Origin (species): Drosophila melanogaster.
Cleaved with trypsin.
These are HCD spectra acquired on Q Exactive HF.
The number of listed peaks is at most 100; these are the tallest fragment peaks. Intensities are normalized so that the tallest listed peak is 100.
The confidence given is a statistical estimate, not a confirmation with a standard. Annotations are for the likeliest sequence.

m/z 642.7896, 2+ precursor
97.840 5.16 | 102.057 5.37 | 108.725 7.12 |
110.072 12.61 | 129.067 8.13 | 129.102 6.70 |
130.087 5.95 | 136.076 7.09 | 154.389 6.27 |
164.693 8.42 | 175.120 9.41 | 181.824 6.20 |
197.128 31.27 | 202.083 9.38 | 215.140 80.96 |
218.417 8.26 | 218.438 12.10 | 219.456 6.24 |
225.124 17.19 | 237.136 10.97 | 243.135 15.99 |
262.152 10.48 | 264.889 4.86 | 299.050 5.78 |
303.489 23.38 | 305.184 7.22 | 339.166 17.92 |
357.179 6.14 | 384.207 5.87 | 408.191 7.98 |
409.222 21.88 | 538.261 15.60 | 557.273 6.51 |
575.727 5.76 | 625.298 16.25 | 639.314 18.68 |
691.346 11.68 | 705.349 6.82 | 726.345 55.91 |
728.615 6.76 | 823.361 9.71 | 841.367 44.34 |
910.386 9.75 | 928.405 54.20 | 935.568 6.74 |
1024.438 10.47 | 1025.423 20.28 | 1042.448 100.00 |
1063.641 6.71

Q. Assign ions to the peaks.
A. {"1042.448": "y9", "215.140": "a2", "726.345": "y6", "928.405": "y8", "841.367": "y7", "409.222": "y3", "1025.423": "y9-NH3", "639.314": "y5", "339.166": "b3-H2O", "225.124": "b2-H2O", "243.135": "b2", "538.261": "y4", "262.152": "y2", "1024.438": "y9-H2O", "910.386": "y8-H2O", "823.361": "y7-H2O", "175.120": "y1", "202.083": "NS internal", "357.179": "b3", "102.057": "a1"}

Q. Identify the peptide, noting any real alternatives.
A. EINSDSTEFSR, very high